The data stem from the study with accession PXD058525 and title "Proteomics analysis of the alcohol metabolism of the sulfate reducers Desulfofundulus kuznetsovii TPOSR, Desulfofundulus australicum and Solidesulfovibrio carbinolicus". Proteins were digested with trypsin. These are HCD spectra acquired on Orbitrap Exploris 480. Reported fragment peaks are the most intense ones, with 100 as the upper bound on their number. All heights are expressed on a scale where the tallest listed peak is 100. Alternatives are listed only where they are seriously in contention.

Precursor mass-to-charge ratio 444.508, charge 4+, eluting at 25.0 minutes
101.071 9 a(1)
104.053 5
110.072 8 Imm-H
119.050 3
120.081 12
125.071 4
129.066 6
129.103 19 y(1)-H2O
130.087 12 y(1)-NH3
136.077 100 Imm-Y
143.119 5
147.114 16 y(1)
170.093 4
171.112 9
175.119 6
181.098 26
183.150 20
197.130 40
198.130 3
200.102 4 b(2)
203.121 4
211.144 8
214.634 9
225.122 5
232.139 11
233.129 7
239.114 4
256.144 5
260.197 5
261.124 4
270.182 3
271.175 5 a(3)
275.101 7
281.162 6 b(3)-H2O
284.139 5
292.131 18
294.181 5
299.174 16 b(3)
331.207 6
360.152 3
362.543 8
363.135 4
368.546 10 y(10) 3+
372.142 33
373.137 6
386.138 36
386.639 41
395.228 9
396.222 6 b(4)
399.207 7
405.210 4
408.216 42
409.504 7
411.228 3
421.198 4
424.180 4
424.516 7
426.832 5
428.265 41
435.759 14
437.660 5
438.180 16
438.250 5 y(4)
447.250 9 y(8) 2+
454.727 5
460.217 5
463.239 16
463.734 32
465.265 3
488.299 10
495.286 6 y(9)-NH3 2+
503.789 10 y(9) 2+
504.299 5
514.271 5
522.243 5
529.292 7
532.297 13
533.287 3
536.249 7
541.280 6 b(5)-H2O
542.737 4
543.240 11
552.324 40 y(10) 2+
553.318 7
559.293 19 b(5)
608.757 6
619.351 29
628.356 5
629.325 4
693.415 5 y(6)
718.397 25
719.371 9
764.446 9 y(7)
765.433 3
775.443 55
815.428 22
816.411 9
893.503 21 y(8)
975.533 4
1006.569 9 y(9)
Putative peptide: QAVPYLPLEAVRPGHK
Estimated confidence: confident
PTMs: none | Matched intensity: 29% | Bonds covered: 11 of 15 | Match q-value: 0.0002 | Protein: Protein HflK (hflK, A0A4P6HPJ5) | Neutral mass: 1774.003 Da | Residues whose order the peaks leave open: Q1-A2, V11-R12, P13-H15